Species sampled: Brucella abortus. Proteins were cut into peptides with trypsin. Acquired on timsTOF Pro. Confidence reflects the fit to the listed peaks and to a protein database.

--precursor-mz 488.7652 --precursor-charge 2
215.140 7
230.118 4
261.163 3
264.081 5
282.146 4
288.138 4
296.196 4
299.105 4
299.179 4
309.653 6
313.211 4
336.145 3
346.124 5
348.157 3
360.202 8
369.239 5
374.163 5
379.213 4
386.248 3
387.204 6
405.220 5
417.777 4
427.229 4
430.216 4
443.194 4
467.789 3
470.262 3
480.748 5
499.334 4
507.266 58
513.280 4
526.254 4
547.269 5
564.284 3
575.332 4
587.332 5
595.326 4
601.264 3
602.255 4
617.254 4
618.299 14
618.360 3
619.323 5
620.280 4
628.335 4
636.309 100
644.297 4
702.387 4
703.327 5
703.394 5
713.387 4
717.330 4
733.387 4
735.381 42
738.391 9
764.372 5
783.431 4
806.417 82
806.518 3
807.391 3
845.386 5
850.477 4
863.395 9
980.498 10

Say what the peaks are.
360.202 [y3 +GQR] | 507.266 [y4 +F] | 636.309 [y5 +E] | 735.381 [y6 +V] | 806.417 [y7 +A] | 470.262 [b5] | 618.299 [y5-H2O] | 309.653 [y5-H2O 2+]

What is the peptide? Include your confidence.
GIAVEFGQR (99%)

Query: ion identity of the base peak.
The signal at m/z 636.309 corresponds to y5, namely the last 5 residues (EFGQR), charge 1+.

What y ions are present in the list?
y3, y4, y5, y6 and y7.